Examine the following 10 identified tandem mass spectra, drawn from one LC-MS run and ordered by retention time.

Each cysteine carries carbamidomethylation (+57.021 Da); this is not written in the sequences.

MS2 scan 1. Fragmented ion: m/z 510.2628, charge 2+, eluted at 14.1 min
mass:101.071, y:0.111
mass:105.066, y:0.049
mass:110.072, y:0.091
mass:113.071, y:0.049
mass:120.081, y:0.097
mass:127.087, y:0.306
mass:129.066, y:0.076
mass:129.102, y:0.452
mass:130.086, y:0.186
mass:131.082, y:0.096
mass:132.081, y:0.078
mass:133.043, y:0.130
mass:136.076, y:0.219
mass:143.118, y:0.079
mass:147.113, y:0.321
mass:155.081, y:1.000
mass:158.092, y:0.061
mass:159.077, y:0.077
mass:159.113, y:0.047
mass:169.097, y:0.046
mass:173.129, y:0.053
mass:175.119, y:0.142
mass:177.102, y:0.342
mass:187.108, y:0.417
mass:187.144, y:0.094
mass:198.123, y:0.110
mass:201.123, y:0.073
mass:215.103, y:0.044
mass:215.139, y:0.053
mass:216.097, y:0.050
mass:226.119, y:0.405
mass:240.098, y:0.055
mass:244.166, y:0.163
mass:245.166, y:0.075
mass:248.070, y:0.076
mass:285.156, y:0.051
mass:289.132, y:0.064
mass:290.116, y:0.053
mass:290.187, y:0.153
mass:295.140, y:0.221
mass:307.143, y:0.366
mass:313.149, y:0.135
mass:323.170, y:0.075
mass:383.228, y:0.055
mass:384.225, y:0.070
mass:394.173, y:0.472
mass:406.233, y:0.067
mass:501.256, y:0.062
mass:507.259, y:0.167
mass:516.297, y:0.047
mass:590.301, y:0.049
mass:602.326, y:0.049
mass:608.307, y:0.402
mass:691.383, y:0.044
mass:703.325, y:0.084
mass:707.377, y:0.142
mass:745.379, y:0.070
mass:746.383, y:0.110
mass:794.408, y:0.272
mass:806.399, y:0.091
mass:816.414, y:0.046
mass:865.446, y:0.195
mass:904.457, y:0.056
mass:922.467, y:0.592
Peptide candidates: {"PGASVTLSCK": 0.99}
Modified residues: only the fixed ones | Precursor error: -0.7 ppm | Backbone bonds with an ion: 9 of 9
What each peak is: 155.081 is b2; 922.467 is y9; 394.173 is y3; 129.102 is y1-H2O; 187.108 is int SV; 226.119 is b3; 608.307 is y5; 307.143 is y2; 147.113 is y1; 127.087 is a2; 794.408 is y7; 295.140 is b4-H2O; 865.446 is y8; 130.086 is y1-NH3; 507.259 is y4; 707.377 is y6; 313.149 is b4; 133.043 is Imm-C(cam); 101.071 is int GA-CO; 198.123 is a3; 131.082 is int AS-CO; 187.144 is int TL-CO; 159.077 is int AS; 129.066 is int GA; 248.070 is int SC; 201.123 is int VT; 289.132 is y2-H2O; 501.256 is precursor-H2O 2+; 904.457 is y9-H2O; 173.129 is int VT-CO; 290.116 is y2-NH3; 215.139 is int TL; 285.156 is a4; 216.097 is int GAS; 590.301 is y5-H2O; 159.113 is int SV-CO; 169.097 is int SV-H2O

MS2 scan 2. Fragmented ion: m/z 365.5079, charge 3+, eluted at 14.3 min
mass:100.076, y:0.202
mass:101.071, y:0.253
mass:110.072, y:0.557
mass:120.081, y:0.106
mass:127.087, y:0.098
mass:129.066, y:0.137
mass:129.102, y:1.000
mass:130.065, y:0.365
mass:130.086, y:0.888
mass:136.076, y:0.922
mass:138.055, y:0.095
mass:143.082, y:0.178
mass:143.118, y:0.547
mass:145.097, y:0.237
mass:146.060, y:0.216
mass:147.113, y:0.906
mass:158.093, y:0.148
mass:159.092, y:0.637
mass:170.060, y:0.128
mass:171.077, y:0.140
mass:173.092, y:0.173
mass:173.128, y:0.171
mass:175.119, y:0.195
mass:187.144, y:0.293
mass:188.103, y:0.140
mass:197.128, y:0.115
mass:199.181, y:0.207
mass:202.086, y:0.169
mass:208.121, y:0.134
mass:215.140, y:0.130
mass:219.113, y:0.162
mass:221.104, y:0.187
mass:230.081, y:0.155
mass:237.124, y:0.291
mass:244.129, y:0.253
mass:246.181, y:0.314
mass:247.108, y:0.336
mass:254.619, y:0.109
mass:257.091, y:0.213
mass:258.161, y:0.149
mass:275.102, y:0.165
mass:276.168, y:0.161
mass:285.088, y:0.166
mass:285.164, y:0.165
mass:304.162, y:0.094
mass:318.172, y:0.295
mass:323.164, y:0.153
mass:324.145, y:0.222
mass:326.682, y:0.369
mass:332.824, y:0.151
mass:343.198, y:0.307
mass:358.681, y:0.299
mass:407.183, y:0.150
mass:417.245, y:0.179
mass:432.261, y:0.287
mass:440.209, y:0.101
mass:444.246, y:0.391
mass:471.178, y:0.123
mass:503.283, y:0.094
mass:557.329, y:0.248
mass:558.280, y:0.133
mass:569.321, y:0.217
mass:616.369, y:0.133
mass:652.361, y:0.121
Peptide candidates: {"NTYM[Oxidation]HWVK": 0.99}
Modified residues: oxidation on M4 | Precursor error: +0.3 ppm | Backbone bonds with an ion: 6 of 7
What each peak is: 129.102 is y1-H2O; 136.076 is Imm-Y; 147.113 is y1; 130.086 is y1-NH3; 159.092 is Imm-W; 110.072 is Imm-H; 326.682 is y5-CH4SO 2+; 246.181 is y2; 358.681 is y5 2+; 432.261 is y3; 569.321 is y4; 285.164 is y4 2+; 188.103 is a2; 208.121 is y3-NH3 2+; 471.178 is int M[Oxidation]HW; 652.361 is y5-CH4SO; 440.209 is y6 2+

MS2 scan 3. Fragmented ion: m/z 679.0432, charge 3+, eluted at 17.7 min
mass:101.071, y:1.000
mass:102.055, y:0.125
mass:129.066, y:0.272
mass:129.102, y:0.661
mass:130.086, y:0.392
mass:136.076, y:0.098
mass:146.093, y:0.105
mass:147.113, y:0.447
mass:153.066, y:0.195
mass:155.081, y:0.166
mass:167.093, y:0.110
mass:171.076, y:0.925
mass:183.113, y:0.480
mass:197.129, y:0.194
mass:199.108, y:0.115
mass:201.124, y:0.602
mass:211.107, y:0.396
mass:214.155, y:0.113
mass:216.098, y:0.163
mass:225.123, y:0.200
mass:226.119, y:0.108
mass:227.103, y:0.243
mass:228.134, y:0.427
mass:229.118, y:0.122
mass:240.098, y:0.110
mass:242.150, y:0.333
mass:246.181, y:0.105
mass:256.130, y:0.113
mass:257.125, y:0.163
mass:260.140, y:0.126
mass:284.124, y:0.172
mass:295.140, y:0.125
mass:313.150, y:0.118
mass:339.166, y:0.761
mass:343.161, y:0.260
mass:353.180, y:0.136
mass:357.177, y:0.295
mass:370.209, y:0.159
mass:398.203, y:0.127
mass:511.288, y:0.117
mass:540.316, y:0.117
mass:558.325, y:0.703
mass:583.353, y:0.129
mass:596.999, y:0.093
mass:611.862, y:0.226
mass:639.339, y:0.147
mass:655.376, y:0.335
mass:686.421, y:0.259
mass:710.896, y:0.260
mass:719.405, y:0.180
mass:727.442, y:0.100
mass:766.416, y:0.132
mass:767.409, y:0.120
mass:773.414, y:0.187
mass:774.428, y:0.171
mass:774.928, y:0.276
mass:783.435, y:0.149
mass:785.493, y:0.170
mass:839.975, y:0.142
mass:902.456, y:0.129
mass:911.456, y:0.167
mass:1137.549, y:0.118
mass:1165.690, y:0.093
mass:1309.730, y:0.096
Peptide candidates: {"[Acetyl]-QVQLQQSGPELVKPGASVK": 0.99}
Modified residues: acetylation on the N-terminus | Precursor error: -1.6 ppm | Backbone bonds with an ion: 12 of 18
What each peak is: 101.071 is Imm-Q; 171.076 is b1; 558.325 is y6; 129.102 is y1-H2O; 147.113 is y1; 130.086 is y1-NH3; 242.150 is a2; 686.421 is y7; 284.124 is int GPE; 785.493 is y8; 911.456 is b8; 216.098 is int GAS; 370.209 is a3; 639.339 is b5; 398.203 is b3; 102.055 is Imm-E; 767.409 is b6; 1137.549 is b10; 313.150 is int PGAS; 540.316 is y6-H2O; 511.288 is b4; 226.119 is int PGA; 246.181 is y2

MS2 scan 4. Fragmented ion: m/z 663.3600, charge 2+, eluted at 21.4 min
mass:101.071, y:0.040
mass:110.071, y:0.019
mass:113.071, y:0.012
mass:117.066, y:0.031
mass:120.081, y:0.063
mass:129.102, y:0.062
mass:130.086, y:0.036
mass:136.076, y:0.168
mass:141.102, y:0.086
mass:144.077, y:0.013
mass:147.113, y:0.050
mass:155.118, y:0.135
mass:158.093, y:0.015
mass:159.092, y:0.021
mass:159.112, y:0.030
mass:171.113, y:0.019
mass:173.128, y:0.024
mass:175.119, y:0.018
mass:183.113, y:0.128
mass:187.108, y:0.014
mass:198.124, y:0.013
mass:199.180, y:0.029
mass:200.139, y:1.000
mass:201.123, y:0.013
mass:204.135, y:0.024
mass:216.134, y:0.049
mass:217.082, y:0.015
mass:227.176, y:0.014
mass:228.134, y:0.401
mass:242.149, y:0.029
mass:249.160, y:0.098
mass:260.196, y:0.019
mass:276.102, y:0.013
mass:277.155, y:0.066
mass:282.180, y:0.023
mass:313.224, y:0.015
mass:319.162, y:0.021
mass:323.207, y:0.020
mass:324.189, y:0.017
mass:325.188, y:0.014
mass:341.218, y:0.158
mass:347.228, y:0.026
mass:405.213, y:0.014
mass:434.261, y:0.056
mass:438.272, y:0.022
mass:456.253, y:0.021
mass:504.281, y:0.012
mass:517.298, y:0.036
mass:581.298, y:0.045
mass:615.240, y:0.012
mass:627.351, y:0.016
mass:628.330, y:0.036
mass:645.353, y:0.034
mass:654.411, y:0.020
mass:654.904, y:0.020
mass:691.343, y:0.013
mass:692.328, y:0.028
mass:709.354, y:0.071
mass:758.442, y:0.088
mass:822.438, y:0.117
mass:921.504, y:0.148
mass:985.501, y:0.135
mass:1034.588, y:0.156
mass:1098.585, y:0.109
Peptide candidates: {"NILYLQM[Oxidation]SSLK": 0.99}
Modified residues: oxidation on M7 | Precursor error: -0.5 ppm | Backbone bonds with an ion: 9 of 10
What each peak is: 200.139 is a2; 228.134 is b2; 136.076 is Imm-Y; 341.218 is b3; 1034.588 is y9-CH4SO; 921.504 is y8-CH4SO; 985.501 is y8; 183.113 is int SL-H2O; 822.438 is y7; 1098.585 is y9; 249.160 is int LY-CO; 758.442 is y7-CH4SO; 709.354 is y6; 277.155 is int LY; 129.102 is y1-H2O; 434.261 is y4; 147.113 is y1; 581.298 is y5; 101.071 is Imm-Q; 517.298 is y5-CH4SO; 130.086 is y1-NH3; 645.353 is y6-CH4SO; 199.180 is int IL-CO; 242.149 is int LQ; 692.328 is y6-NH3; 347.228 is y3; 173.128 is int SL-CO; 323.207 is b3-H2O; 260.196 is y2; 324.189 is b3-NH3; 313.224 is a3; 405.213 is int YLQ; 227.176 is int IL; 691.343 is y6-H2O; 276.102 is int QM[Oxidation]; 201.123 is int SL; 504.281 is b4

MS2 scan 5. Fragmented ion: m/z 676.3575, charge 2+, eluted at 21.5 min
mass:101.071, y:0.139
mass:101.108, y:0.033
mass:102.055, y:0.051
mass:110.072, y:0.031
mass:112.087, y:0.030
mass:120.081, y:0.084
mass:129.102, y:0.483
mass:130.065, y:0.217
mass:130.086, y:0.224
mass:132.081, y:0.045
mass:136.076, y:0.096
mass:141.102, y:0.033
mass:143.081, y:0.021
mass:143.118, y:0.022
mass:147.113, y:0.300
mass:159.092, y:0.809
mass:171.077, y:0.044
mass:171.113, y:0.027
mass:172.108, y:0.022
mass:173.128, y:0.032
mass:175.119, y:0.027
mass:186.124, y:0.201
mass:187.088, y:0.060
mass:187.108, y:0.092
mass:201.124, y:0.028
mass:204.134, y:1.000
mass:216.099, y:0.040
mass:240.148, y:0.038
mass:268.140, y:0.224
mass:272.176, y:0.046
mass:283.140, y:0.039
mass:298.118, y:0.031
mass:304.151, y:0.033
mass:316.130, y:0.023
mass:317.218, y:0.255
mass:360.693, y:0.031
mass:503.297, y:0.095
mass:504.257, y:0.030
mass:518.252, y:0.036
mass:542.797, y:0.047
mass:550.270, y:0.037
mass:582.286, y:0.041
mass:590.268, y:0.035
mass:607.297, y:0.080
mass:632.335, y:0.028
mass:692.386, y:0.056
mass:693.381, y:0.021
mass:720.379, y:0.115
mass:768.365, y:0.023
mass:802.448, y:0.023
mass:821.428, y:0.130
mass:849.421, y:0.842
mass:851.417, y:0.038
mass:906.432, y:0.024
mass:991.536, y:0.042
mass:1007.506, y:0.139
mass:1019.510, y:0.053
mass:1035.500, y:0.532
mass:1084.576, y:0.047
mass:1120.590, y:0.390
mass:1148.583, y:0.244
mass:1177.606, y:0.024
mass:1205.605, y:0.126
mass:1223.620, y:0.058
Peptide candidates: {"[Gln->pyro-Glu]-QRPGQGLEWIGK": 0.99}
Modified residues: cyclisation to pyroglutamate on the N-terminus | Precursor error: -2.9 ppm | Backbone bonds with an ion: 8 of 11
What each peak is: 204.134 is y2; 849.421 is b8; 159.092 is Imm-W; 1035.500 is b9; 129.102 is y1-H2O; 1120.590 is a10; 147.113 is y1; 317.218 is y3; 1148.583 is b10; 268.140 is b2; 130.086 is y1-NH3; 186.124 is y2-H2O; 1007.506 is a9; 101.071 is Imm-Q; 821.428 is a8; 1205.605 is b11; 720.379 is b7; 503.297 is y4; 187.108 is y2-NH3; 607.297 is b6; 692.386 is a7; 102.055 is Imm-E; 1084.576 is y10; 542.797 is y10 2+; 582.286 is int PGQGLE; 283.140 is int PGQ; 240.148 is a2; 550.270 is b5; 518.252 is b9 2+; 590.268 is b6-NH3; 304.151 is b6 2+; 101.108 is Imm-K; 360.693 is b7 2+; 298.118 is int EW-H2O; 112.087 is Imm-R-NH3; 632.335 is y5; 171.113 is int GL; 1177.606 is a11; 316.130 is int EW; 802.448 is y7; 143.118 is int GL-CO

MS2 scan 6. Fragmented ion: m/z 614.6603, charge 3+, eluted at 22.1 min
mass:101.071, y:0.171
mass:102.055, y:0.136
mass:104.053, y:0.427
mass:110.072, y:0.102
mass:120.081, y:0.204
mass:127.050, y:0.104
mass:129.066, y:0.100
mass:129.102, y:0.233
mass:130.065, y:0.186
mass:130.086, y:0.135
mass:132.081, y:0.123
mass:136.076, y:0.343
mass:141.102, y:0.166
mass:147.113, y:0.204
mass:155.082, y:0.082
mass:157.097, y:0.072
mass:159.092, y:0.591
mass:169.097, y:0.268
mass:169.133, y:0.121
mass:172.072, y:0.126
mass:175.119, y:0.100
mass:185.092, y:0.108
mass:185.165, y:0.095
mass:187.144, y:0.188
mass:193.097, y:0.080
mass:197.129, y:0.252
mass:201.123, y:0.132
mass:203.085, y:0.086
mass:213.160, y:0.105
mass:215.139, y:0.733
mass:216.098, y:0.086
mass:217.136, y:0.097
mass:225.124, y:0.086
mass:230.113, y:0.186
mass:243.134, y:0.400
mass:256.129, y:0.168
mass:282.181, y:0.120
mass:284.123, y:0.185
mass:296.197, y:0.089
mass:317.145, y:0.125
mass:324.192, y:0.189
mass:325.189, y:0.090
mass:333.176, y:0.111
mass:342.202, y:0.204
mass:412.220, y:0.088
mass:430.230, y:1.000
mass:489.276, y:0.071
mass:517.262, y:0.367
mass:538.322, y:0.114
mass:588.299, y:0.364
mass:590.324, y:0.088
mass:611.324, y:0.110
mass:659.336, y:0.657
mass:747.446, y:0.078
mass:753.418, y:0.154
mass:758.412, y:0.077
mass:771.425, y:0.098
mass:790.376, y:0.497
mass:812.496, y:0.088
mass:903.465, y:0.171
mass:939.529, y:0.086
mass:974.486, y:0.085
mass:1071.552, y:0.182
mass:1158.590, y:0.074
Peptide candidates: {"EIVLTQSPALMAASPGEK": 0.99}
Modified residues: none | Precursor error: -0.7 ppm | Backbone bonds with an ion: 12 of 17
What each peak is: 430.230 is y4; 215.139 is a2; 659.336 is y7; 790.376 is y8; 104.053 is Imm-M; 243.134 is b2; 517.262 is y5; 588.299 is y6; 169.097 is int PA; 129.102 is y1-H2O; 147.113 is y1; 342.202 is b3; 324.192 is b3-H2O; 230.113 is int TQ; 284.123 is int PGE; 1071.552 is y11; 101.071 is Imm-Q; 903.465 is y9; 256.129 is int SPA; 141.102 is int PA-CO; 753.418 is b7-H2O; 102.055 is a1; 130.086 is y1-NH3; 317.145 is int TQS; 282.181 is int PAL; 538.322 is b5-H2O; 333.176 is y3; 185.092 is int SP; 213.160 is int IV; 771.425 is b7; 185.165 is int IV-CO; 412.220 is y4-H2O; 225.124 is b2-H2O; 216.098 is int QS; 203.085 is int MA; 155.082 is int PG; 1158.590 is y12; 157.097 is int SP-CO

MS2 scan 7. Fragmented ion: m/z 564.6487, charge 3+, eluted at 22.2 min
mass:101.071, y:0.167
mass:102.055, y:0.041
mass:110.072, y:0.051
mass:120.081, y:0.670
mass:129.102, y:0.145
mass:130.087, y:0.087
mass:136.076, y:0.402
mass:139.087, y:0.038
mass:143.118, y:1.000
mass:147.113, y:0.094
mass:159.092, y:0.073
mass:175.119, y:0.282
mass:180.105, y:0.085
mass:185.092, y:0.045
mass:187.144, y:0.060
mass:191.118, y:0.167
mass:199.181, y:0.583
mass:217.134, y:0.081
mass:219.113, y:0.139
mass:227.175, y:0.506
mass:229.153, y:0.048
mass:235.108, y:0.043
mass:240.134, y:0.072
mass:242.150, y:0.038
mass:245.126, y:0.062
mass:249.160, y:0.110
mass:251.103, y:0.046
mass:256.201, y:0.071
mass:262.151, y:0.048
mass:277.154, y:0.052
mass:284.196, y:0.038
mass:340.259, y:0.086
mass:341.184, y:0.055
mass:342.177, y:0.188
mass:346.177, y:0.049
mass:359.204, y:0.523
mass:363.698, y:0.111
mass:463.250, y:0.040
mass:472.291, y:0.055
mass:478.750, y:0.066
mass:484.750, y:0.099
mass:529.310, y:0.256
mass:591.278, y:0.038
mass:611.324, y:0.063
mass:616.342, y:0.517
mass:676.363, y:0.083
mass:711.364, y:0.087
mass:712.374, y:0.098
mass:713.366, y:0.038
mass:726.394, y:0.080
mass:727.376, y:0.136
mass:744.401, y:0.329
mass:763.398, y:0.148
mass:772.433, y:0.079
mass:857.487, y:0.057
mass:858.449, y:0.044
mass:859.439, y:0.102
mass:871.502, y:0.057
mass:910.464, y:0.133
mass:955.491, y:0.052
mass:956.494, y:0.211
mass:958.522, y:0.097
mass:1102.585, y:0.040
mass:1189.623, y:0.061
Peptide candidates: {"LLIYSGSTLQSGIPSR": 0.99}
Modified residues: none | Precursor error: -0.7 ppm | Backbone bonds with an ion: 12 of 15
What each peak is: 199.181 is a2; 359.204 is y3; 616.342 is y6; 227.175 is b2; 136.076 is Imm-Y; 744.401 is y7; 175.119 is y1; 529.310 is y5; 342.177 is y3-NH3; 101.071 is Imm-Q; 727.376 is y7-NH3; 363.698 is y7-H2O 2+; 249.160 is int IY-CO; 340.259 is b3; 180.105 is y3 2+; 726.394 is y7-H2O; 245.126 is y2-NH3; 1189.623 is y12; 857.487 is y8; 472.291 is y4; 277.154 is int IY; 262.151 is y2; 251.103 is int YS; 185.092 is int PS; 1102.585 is y11; 242.150 is int LQ

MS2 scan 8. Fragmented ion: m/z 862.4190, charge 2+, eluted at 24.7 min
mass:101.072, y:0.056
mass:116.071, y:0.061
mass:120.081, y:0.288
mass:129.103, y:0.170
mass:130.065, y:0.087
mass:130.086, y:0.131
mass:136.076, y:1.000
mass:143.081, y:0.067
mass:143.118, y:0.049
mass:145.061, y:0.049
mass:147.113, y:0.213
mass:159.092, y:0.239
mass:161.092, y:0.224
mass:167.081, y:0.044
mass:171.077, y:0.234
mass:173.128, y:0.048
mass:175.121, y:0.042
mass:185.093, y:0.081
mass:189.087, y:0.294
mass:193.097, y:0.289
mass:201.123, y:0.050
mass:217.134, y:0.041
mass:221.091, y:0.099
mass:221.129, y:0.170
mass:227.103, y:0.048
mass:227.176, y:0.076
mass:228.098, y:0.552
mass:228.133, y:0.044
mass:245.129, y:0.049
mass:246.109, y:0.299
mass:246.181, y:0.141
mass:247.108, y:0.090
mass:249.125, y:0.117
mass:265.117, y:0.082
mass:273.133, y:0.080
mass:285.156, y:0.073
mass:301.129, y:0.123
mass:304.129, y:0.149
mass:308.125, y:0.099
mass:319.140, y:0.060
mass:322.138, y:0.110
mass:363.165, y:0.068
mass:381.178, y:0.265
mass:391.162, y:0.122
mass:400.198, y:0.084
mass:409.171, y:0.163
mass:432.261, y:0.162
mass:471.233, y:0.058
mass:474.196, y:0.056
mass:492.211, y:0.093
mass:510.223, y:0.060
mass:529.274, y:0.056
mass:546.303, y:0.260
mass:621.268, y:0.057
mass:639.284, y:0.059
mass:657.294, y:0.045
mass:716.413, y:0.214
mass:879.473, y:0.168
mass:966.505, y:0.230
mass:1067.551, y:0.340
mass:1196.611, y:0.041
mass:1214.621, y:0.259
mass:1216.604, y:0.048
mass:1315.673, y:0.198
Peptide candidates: {"TSGYTFTSYGINWVK": 0.99}
Modified residues: none | Precursor error: -1.1 ppm | Backbone bonds with an ion: 12 of 14
What each peak is: 136.076 is Imm-Y; 228.098 is b3-H2O; 1067.551 is y9; 246.109 is b3; 189.087 is b2; 193.097 is int GY-CO; 120.081 is Imm-F; 381.178 is a4; 546.303 is y4; 1214.621 is y10; 159.092 is Imm-W; 171.077 is b2-H2O; 966.505 is y8; 161.092 is a2; 716.413 is y6; 147.113 is y1; 1315.673 is y11; 129.103 is y1-H2O; 221.129 is int TF-CO; 879.473 is y7; 409.171 is b4; 432.261 is y3; 304.129 is int GYT-H2O; 246.181 is y2; 130.086 is y1-NH3; 301.129 is int NW; 391.162 is b4-H2O; 249.125 is int TF; 322.138 is int GYT; 308.125 is int SGY; 221.091 is int GY; 492.211 is b5-H2O; 247.108 is int YT-H2O; 400.198 is int NWV; 265.117 is int YT; 273.133 is int NW-CO; 285.156 is int GIN; 510.223 is b5; 639.284 is b6-H2O; 471.233 is int GINW; 529.274 is y4-NH3; 145.061 is int SG; 657.294 is b6; 228.133 is int IN; 1196.611 is y10-H2O

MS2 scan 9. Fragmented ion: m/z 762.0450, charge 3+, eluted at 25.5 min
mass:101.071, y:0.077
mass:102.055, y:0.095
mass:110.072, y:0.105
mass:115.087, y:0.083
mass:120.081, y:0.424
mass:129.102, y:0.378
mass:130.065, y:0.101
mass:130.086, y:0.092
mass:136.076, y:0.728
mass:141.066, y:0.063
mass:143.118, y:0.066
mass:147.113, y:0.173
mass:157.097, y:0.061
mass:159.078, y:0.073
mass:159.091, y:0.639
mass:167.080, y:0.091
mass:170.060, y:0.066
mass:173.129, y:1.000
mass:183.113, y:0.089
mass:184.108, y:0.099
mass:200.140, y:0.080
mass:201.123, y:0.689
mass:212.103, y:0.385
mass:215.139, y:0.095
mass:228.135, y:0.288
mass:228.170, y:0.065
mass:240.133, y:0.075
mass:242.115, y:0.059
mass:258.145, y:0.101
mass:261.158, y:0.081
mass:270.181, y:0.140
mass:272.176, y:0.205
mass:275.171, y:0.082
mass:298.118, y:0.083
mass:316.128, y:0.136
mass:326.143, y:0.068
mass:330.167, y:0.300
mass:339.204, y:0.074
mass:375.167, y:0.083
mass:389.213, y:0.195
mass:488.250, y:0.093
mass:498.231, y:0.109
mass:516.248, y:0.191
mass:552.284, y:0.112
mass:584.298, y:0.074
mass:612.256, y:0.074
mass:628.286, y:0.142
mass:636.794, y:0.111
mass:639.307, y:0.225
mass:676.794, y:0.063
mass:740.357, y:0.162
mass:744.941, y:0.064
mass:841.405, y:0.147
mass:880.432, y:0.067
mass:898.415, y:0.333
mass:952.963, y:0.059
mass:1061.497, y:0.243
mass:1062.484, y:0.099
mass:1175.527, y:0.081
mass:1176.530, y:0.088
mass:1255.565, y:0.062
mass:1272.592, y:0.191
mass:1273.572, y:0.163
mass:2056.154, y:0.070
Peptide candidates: {"SLEWIGVINPNYGTTSYNQK": 0.99}
Modified residues: none | Precursor error: -1.7 ppm | Backbone bonds with an ion: 14 of 19
What each peak is: 173.129 is a2; 136.076 is Imm-Y; 201.123 is b2; 159.091 is Imm-W; 212.103 is int NP; 129.102 is y1-H2O; 898.415 is y8; 330.167 is b3; 228.135 is int IN; 1061.497 is y9; 639.307 is y5; 389.213 is y3; 1272.592 is y11; 516.248 is b4; 147.113 is y1; 740.357 is y6; 841.405 is y7; 628.286 is y11-NH3 2+; 270.181 is int IGV; 316.128 is int EW; 552.284 is y4; 636.794 is y11 2+; 498.231 is b4-H2O; 258.145 is y2-NH3; 184.108 is int NP-CO; 102.055 is Imm-E; 488.250 is a4; 130.086 is y1-NH3; 183.113 is b2-H2O; 1176.530 is y10 M+1; 298.118 is int EW-H2O; 375.167 is int PNY; 275.171 is y2; 1175.527 is y10; 200.140 is int IN-CO; 101.071 is Imm-Q; 159.078 is int GT; 880.432 is y8-H2O; 141.066 is int GT-H2O; 1255.565 is y11-NH3; 157.097 is int GV

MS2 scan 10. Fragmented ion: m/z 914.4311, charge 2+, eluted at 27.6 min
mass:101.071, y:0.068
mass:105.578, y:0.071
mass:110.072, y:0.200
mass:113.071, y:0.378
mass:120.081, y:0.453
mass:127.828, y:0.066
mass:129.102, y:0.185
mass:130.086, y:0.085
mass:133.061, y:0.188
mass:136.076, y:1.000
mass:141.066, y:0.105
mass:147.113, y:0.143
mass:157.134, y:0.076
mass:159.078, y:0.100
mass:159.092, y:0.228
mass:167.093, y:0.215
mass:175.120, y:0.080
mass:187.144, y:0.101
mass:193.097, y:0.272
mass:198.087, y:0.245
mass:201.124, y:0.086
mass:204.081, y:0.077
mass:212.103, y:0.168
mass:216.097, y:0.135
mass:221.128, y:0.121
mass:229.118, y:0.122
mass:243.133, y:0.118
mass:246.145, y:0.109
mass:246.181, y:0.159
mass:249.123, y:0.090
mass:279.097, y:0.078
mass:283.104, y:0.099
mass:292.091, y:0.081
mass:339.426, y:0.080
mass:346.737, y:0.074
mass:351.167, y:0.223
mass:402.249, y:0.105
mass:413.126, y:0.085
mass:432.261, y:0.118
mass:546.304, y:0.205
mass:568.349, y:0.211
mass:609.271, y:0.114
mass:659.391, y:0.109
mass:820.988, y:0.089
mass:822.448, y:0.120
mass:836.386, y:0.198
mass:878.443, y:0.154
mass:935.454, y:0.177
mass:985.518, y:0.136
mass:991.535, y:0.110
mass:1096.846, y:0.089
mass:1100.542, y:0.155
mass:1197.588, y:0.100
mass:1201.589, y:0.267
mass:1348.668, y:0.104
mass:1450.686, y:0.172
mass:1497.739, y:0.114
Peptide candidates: {"ASGYTFTDYYINWVK": 0.99}
Modified residues: none | Precursor error: -2.1 ppm | Backbone bonds with an ion: 12 of 14
What each peak is: 136.076 is Imm-Y; 120.081 is Imm-F; 1201.589 is y9; 198.087 is b3-H2O; 159.092 is Imm-W; 546.304 is y4; 129.102 is y1-H2O; 246.181 is y2; 1100.542 is y8; 147.113 is y1; 985.518 is y7; 216.097 is b3; 221.128 is int TF-CO; 822.448 is y6; 432.261 is y3; 609.271 is b6-H2O; 659.391 is y5; 141.066 is b2-H2O; 1348.668 is y10; 159.078 is b2; 249.123 is int TF; 130.086 is y1-NH3; 279.097 is int DY

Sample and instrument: Digestion: trypsin. Spectra were recorded on Q Exactive HF using HCD fragmentation.